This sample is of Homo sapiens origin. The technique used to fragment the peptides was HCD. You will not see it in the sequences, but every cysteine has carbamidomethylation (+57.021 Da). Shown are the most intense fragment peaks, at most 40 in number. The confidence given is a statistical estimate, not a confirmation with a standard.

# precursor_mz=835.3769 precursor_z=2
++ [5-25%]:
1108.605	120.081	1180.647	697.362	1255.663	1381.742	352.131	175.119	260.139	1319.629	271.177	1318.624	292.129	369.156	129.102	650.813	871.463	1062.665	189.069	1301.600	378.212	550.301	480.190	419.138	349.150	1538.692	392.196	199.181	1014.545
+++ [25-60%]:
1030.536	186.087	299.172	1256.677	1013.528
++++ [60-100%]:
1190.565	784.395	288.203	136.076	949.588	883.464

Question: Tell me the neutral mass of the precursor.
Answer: 1668.739 Da, found by subtracting 1.00728 from the m/z and multiplying the difference by 2.

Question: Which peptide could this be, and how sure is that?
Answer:
1) MGYQCFVSFFDLR 99%

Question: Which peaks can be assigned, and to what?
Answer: 120.081 (F immonium), 136.076 (Y immonium), 175.119 (y1), 189.069 (b2), 271.177 (y2-NH3), 288.203 (y2), 292.129 (internal-YQ), 349.150 (internal-GYQ), 352.131 (b3), 480.190 (b4), 550.301 (y4), 650.813 (y10-H2O^2+), 697.362 (y5), 784.395 (y6), 883.464 (y7), 1030.536 (y8), 1190.565 (y9), 1301.600 (y10-NH3), 1318.624 (y10), 1319.629 (y10 isotope), 1538.692 (y12)

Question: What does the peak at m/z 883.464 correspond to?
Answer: At m/z 883.464: y7, corresponding to the last 7 residues (VSFFDLR), charge 1+.

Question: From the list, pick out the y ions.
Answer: y1, y2, y4, y5, y6, y7, y8, y9, y10 and y12.